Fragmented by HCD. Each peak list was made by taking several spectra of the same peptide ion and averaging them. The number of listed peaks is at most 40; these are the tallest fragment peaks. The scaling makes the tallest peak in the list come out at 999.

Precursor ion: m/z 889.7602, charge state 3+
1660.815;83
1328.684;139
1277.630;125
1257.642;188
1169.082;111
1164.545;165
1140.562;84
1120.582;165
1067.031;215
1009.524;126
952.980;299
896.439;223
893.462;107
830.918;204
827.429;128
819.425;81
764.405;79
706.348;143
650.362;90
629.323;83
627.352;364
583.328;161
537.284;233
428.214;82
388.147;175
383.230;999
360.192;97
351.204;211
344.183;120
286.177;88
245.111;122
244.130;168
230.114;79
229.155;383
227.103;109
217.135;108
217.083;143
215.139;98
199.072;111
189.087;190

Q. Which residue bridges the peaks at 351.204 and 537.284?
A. A residue mass of 186.079, that of tryptophan (W), matches the observed gap of 186.080.

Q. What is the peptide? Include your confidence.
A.
1. DTNGFDILMGQFAHNIENIWGFK, 0.99

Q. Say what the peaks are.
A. {"y16(2+)": 952.980, "y4": 537.284, "y15(2+)": 896.439, "y18(2+)": 1067.031, "y3": 351.204, "y14(2+)": 830.918, "a2": 189.087, "y10": 1257.642, "b4": 388.147, "y9": 1120.582, "b2": 217.083, "y11": 1328.684, "y17(2+)": 1009.524, "b2-H2O": 199.072, "y20(2+)": 1169.082, "y7": 893.462, "y5": 650.362, "y19(2+)": 1140.562, "y10(2+)": 629.323, "y14": 1660.815, "y6": 764.405}

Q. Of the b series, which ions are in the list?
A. b2 and b4.